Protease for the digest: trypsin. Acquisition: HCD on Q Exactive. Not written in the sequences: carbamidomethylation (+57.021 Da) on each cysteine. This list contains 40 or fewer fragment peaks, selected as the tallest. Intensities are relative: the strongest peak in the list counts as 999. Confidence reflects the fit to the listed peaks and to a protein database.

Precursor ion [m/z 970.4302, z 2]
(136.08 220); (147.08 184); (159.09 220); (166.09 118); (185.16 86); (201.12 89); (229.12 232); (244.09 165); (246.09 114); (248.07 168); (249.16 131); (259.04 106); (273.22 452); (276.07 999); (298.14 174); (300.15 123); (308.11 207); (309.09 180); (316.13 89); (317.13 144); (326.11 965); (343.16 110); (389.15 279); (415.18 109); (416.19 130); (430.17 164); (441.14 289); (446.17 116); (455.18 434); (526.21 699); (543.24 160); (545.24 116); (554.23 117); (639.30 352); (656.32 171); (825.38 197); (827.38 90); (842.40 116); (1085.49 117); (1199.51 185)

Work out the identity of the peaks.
{"166.09": "y1", "326.11": "y2", "441.14": "y3", "554.23": "y4", "244.09": "b2", "343.16": "b3", "543.24": "b5", "656.32": "b6", "842.40": "b7", "1085.49": "b9", "308.11": "y2-H2O", "455.18": "b4-NH3", "526.21": "b5-NH3", "639.30": "b6-NH3", "825.38": "b7-NH3", "1199.51": "b10-NH3", "201.12": "internal-VE-CO", "229.12": "internal-VE", "246.09": "internal-NM", "248.07": "internal-DC-CO", "276.07": "internal-DC", "300.15": "internal-VEA", "316.13": "internal-WE", "317.13": "internal-NMA", "389.15": "internal-IDC", "415.18": "internal-DVEA", "416.19": "internal-NMAV", "430.17": "internal-WEN", "446.17": "internal-ENMA", "159.09": "Imm-W"}

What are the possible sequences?
QDVEALWENMAVIDCF - 99%

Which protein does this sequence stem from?
Multifunctional protein CAD (CAD, P27708), residues 1668 to 1683.

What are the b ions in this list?
b2, b3, b5, b6, b7 and b9.

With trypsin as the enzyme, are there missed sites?
It has none.

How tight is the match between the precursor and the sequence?
Calculation gives m/z 970.4319, hence an error of -1.7 ppm.